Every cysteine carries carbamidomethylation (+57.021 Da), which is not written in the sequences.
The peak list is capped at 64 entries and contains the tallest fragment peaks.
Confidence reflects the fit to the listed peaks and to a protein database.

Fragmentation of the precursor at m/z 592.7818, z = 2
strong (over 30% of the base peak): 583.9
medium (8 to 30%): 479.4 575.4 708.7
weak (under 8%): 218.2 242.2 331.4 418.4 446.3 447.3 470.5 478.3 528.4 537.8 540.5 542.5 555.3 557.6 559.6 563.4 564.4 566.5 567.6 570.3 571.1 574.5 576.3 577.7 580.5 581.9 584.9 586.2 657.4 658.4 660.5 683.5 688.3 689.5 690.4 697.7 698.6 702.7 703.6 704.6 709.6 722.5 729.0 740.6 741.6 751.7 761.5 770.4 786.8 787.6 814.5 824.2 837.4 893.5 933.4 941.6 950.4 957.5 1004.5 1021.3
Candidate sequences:
* QYGNEDFLAK 0.99
Modifications: none
Formula: C53H77N13O18
Calculated monoisotopic mass: 1183.5510 Da
Precursor error: -1.6 ppm
Share of listed intensity explained: 45%
Bonds covered: 3 of 9
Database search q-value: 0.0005
Peak labels: 478.3 y4, 575.4 y5-H2O, 583.9 precursor-H2O^2, 722.5 y6, 893.5 y8

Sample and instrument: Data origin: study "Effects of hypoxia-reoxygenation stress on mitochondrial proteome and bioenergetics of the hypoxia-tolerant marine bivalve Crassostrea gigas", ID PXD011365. Species of origin: Magallana gigas. Gill mitochondria isolated; total proteins separated by 1D PAGE and in-gel trypsin digested (LTQ Orbitrap Classic), or phosphoproteins enriched with Pro-Q Diamond, short 1D PAGE cleanup, in-gel digestion, StageTips; C18 nanoLC, data-dependent CID MS/MS on LTQ Orbitrap Velos. Sample conditions: material: gill mitochondria; extract: phosphoprotein-enriched mitochondrial proteins. Enzyme: trypsin. Fragment m/z values are accurate only to about 0.5.